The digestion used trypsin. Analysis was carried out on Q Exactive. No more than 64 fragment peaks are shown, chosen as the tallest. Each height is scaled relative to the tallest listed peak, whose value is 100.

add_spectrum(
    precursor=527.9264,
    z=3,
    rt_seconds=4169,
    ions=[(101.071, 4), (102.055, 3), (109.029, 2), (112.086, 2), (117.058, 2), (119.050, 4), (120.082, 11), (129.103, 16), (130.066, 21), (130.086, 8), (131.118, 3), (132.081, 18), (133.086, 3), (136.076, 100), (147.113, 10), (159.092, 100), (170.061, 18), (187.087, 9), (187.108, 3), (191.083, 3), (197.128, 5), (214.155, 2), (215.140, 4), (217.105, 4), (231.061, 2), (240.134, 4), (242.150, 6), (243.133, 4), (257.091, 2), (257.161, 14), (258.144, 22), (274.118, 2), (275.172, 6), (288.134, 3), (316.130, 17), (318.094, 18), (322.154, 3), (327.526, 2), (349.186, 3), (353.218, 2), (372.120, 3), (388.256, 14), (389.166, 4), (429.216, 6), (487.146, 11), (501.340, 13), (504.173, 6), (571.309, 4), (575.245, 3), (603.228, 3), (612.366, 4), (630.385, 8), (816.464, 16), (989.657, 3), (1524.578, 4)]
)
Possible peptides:
1) WSDDVYWEILQK (0.99)
Modifications: none; Molecular formula: C75H104N16O22; Monoisotopic mass: 1580.7511 Da; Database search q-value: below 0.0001; Observed mass: 1580.757 Da; Order taken from the database: W1-S2, V5-Y6
Ions assigned: [(147.11, "y1"), (275.17, "y2"), (388.26, "y3"), (501.34, "y4"), (630.39, "y5"), (816.46, "y6"), (274.12, "b2"), (504.17, "b4"), (129.10, "y1-H2O"), (130.09, "y1-NH3"), (257.16, "y2-H2O"), (258.14, "y2-NH3"), (612.37, "y5-H2O"), (214.16, "internal LQ-CO"), (215.14, "internal EI-CO"), (231.06, "internal DD"), (242.15, "internal LQ"), (243.13, "internal EI"), (288.13, "internal WE-CO"), (316.13, "internal WE"), (318.09, "internal SDD"), (429.22, "internal WEI"), (101.07, "immonium Q"), (102.06, "immonium E"), (136.08, "immonium Y"), (159.09, "immonium W")]